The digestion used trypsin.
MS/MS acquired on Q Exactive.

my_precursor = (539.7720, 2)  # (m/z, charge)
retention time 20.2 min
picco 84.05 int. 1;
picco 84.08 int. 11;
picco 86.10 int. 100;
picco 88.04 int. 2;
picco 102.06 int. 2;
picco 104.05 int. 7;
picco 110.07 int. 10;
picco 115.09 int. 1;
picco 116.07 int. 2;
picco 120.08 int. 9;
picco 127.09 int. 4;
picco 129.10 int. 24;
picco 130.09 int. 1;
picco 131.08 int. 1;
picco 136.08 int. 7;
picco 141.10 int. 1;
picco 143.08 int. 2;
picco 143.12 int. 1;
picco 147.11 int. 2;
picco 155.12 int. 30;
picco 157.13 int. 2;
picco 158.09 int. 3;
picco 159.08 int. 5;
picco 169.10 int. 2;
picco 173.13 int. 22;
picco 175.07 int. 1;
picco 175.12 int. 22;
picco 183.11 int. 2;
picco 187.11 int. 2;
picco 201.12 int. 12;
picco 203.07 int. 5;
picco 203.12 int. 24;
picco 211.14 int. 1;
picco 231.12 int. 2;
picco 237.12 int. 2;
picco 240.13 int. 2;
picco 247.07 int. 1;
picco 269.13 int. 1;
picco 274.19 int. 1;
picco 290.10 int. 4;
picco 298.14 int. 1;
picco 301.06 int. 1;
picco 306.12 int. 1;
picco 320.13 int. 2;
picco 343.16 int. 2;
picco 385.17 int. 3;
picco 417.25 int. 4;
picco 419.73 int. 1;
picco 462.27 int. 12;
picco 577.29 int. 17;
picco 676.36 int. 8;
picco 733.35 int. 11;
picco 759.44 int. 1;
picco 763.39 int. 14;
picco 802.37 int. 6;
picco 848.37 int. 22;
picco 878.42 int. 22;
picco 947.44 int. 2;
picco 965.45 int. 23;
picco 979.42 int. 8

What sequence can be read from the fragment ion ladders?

The precursor ion at m/z 539.7720 carries charge 2+, so its neutral mass is 1077.529 Da.

y-ion ladder, read starting at the C-terminus, from H2O plus a proton (19.018):
y1 175.12: +156.10 = R
y2 274.19: +99.07 = V
y4 462.27: +188.08 = a gap consistent with G + M, or S + T
y5 577.29: +115.02 = D
y6 676.36: +99.07 = V
y7 763.39: +87.03 = S
y8 878.42: +115.03 = D
y9 965.45: +87.03 = S
Between the last y ion and the whole peptide (MH+): 113.09 = L/I

Together the steps give LSDSVD[gap 188.08]VR, with each open stretch written as its mass. Mass does not tell L from I, so L stands for either.

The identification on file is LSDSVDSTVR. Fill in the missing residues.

188.08: ST, 188.080 by calculation
Calculated mass 1077.530 Da; observed 1077.529 Da.

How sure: firm, 99%
Identified fragments: 86.10: Imm-L/I | 965.45: y9 | 173.13: a2 | 878.42: y8 | 175.12: y1 | 577.29: y5 | 763.39: y7 | 462.27: y4 | 201.12: b2 | 676.36: y6 | 203.07: internal SD | 290.10: internal SDS | 385.17: b4-H2O | 158.09: y1-NH3 | 183.11: b2-H2O | 88.04: Imm-D | 169.10: internal SV-H2O | 947.44: y9-H2O | 187.11: internal SV | 274.19: y2 | 175.07: internal SD-CO | 298.14: b3-H2O
Probable co-eluting peptide: VMDSNDLER (2+, m/z 539.75): 231.12: b2 | 417.25: y3 | 733.35: y6 | 848.37: y7 | 979.42: y8